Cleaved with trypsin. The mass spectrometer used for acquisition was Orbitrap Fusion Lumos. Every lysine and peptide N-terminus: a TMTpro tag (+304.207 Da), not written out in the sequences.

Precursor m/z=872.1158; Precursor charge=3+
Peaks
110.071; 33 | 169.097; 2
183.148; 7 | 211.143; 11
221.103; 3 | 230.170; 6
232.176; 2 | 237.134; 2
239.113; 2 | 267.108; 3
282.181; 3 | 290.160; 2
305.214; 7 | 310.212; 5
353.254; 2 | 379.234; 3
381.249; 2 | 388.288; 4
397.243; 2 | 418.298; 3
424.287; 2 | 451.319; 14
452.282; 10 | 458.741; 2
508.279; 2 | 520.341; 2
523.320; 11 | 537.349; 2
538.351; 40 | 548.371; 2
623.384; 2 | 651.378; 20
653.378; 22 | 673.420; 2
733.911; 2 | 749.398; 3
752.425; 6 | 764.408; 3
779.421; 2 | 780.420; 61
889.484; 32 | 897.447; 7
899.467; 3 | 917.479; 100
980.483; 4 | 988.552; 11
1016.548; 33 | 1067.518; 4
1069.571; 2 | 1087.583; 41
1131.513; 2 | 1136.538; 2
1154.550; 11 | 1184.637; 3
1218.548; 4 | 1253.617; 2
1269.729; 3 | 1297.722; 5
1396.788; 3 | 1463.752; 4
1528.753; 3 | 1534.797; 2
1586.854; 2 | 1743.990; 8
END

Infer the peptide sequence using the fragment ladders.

Precursor at m/z 872.1158 and 3+, hence neutral mass 2613.326 Da.

From the C-terminus, the y series, with water plus one proton (19.018) as its origin:
y1 451.319: +432.301 = K(+304.21)
y2 538.351: +87.032 = S
y3 653.378: +115.027 = a gap consistent with D
y5 897.447: +244.069 = perhaps D + E, or M(+15.99) + P (order unknown)
y7 1131.513: +234.066 = perhaps C + M, or M(+15.99) + S (order unknown)
y8 1218.548: +87.035 = S
From the end of the y ladder to the whole peptide (MH+): 1395.78 = an unread stretch

b ions, from the N-terminus, starting at a proton (1.007):
b1 452.282: +451.275 = F with the terminal +304.21
b2 523.320: +71.038 = A
b3 651.378: +128.058 = Q
b4 780.420: +129.042 = E
b5 917.479: +137.059 = H
b6 1016.548: +99.069 = V
b7 1087.583: +71.035 = A
b8 1184.637: +97.054 = P
b9 1297.722: +113.085 = L/I
b10 1396.788: +99.066 = V

Partial sequence: FAQEHVAPLVS(234.066 Da)(244.069 Da)(115.027 Da)SK. Mass does not tell L from I, so L stands for either.

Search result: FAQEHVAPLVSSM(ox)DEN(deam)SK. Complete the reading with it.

SM(ox) accounts for the 234.066 gap (calc. 234.067).
DE accounts for the 244.069 gap (calc. 244.070).
N(deam) accounts for the 115.027 gap (calc. 115.027).
The whole peptide comes to 2613.324 Da, against 2613.326 measured.

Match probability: 0.99
Annotation: imm. H 110.07, int. AP 169.10, int. PL-CO 183.15, int. PL 211.14, int. HV 237.13, int. EH-CO 239.11, int. EH 267.11, int. APL 282.18, tag ion 305.21, int. PLV 310.21, int. VAPL 381.25, int. PLVS 397.24, a1 424.29, y1 451.32, b1 452.28, y2-H2O 520.34, b2 523.32, y2 538.35, a3 623.38, b3 651.38, y3 653.38, a4 752.43, y4-H2O 764.41, b4 780.42, a5 889.48, y5 897.45, b5-H2O 899.47, b5 917.48, y6-CH4SO 980.48, a6 988.55, b6 1016.55, y7-CH4SO 1067.52, b7-H2O 1069.57, b7 1087.58, y7 1131.51, y8-CH4SO 1154.55, b8 1184.64, y8 1218.55, y9-CH4SO 1253.62, a9 1269.73, b9 1297.72, b10 1396.79, y11-CH4SO 1463.75, y12-CH4SO 1534.80